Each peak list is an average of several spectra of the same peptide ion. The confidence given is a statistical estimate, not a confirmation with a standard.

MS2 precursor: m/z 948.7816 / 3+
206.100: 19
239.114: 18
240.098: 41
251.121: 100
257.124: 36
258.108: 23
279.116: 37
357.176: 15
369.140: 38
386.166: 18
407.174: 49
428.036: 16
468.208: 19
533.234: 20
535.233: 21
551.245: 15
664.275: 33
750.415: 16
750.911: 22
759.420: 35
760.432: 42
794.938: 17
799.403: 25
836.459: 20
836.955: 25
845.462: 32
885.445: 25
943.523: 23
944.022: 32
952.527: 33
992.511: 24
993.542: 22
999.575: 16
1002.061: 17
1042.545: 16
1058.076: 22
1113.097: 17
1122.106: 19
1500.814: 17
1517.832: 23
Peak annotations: 251.121 (a2), 407.174 (b3), 760.432 (y7), 240.098 (int QE-H2O), 279.116 (b2), 257.124 (int QQ), 759.420 (y14-H3PO4²⁺), 664.275 (b5), 799.403 (y14-H2O²⁺), 885.445 (y16-H3PO4²⁺), 992.511 (y18-H3PO4²⁺), 1517.832 (y14-H3PO4), 258.108 (int QE), 535.233 (b4), 533.234 (int FQQE), 386.166 (int QQE), 794.938 (y15-H3PO4²⁺), 999.575 (y9-H3PO4), 357.176 (int QEV)
Suggested sequence: MFQQEVTIT(ph)APNGLHT(ph)RPAAQFVK [low]; MFQQEVT(ph)ITAPNGLHT(ph)RPAAQFVK [low]
The fragments leave the site open.
Source protein: Phosphocarrier protein HPr (ptsH, P0AA04); Residues: 1-24

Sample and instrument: Species of origin: Escherichia coli. Fragmented using HCD.